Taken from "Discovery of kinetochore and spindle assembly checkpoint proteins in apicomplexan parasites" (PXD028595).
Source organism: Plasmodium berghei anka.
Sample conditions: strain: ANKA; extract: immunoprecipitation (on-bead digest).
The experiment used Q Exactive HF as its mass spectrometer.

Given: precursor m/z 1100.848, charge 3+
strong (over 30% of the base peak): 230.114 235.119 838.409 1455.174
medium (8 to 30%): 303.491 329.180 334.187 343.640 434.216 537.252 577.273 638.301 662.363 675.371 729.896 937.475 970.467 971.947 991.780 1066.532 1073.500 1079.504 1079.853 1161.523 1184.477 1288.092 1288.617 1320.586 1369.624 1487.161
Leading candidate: no reliable match
Observed mass: 3299.522 Da